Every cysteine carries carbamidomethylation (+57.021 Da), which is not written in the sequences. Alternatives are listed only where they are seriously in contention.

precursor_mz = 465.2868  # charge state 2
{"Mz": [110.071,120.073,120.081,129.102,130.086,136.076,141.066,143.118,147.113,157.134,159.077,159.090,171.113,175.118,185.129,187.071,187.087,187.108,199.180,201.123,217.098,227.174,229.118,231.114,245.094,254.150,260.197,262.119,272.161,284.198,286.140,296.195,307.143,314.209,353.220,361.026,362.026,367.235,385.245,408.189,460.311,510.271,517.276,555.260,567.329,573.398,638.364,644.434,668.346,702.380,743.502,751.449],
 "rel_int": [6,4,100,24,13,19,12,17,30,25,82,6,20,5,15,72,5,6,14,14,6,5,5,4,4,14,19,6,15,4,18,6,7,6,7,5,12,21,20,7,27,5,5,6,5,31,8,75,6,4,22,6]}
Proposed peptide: DAVAISLIK
Chance of being right: 99%
Alternatives: none
Theoretical neutral mass: 928.5593 Da | Intensity explained: 66% | Backbone bonds with an ion: 6 of 8 | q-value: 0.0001 | Source protein: Glycerol-3-phosphate dehydrogenase [NAD(+)] (LOC101253049, A0A3Q7F144) | Taxon: Solanum lycopersicum | Precursor neutral mass: 928.559 Da | Order not shown by the fragments: D1-A2, S6-L7
Peaks accounted for: 159.077: a2, 644.434: y6, 187.071: b2, 573.398: y5, 147.113: y1, 460.311: y4, 157.134: internal-AI-CO, 129.102: y1-H2O, 743.502: y7, 385.245: internal-AISL, 171.113: internal-AV, 260.197: y2, 286.140: b3, 143.118: internal-AV-CO, 272.161: internal-AIS, 185.129: internal-AI, 199.180: internal-LI-CO, 254.150: internal-AIS-H2O, 201.123: internal-IS, 130.086: y1-NH3, 314.209: y6-NH3 2+, 227.174: internal-LI, 284.198: internal-VAI

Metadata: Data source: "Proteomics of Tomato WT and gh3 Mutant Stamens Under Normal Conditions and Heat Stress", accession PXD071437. The sample under study is from Solanum lycopersicum. Protein cleavage by trypsin. The instrument was Q Exactive.